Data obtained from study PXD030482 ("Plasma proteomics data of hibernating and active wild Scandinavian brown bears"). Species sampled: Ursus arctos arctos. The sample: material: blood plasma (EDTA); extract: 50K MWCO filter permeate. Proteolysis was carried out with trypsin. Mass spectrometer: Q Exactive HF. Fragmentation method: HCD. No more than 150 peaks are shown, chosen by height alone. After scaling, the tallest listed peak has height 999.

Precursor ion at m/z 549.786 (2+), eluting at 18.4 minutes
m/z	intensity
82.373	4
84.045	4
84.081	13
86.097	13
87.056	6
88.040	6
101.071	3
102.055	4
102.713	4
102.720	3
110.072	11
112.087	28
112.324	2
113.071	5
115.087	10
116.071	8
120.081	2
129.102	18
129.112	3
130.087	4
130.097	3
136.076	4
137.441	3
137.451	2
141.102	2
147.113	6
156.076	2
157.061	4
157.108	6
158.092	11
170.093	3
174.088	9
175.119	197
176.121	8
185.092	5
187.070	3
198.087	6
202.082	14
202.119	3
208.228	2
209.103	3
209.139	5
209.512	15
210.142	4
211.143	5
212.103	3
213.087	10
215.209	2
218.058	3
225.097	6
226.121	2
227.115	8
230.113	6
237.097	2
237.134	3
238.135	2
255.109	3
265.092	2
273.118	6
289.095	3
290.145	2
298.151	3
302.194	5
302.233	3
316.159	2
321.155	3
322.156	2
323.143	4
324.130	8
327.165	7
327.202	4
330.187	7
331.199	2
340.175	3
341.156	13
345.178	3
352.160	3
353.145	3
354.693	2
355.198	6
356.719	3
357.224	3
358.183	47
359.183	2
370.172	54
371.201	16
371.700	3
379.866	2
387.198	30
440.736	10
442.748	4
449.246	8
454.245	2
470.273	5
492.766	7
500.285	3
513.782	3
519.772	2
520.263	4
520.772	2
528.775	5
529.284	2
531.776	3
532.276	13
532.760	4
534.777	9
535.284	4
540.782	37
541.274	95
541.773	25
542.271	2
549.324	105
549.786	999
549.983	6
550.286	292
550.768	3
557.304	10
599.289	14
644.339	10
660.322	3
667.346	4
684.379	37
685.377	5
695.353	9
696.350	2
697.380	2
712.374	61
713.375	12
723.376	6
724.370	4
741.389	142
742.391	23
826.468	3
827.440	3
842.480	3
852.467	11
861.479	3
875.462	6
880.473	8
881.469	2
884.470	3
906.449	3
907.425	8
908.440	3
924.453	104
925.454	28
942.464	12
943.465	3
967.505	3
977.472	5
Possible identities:
1. SNRPSGIPDR - 0.99
Chemical formula: C44H75N17O16; Calculated mass: 1097.5578 Da; Bond coverage: 8 of 9; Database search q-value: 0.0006; Residues the ladder does not order: S1-N2
Annotated peaks: y1 (175.12); y2 (290.15); y3 (387.20); y4 (500.29); y5 (557.30); y6 (644.34); y7 (741.39); y7^2+ (371.20); y8^2+ (449.25); b2 (202.08); b3 (358.18); b6 (599.29); b7 (712.37); b9 (924.45); y1-H2O (157.11); y1-NH3 (158.09); y2-NH3 (273.12); y3-NH3 (370.17); y7-H2O (723.38); y8-NH3^2+ (440.74); b3-H2O (340.18); b3-NH3 (341.16); b7-NH3 (695.35); b9-H2O (906.45); b9-NH3 (907.43); a2 (174.09); a3 (330.19); a7 (684.38); precursor-H2O^2+ (540.78); precursor-NH3^2+ (541.27); precursor^2+ (549.79); int. PS (185.09); int. IP (211.14); int. PD (213.09); int. PSGI (355.20); Imm-L/I (86.10); Imm-N (87.06); Imm-D (88.04); Imm-R-NH3 (112.09); Imm-R (129.11); y1 13C (176.12); b3 13C (359.18); y7^2+ 13C (371.70); precursor-NH3^2+ 13C (541.77); precursor-NH3^2+ 13C2 (542.27); precursor^2+ 13C (550.29); a7 13C (685.38); b7-NH3 13C (696.35); b7 13C (713.38); y7 13C (742.39); b9 13C (925.45)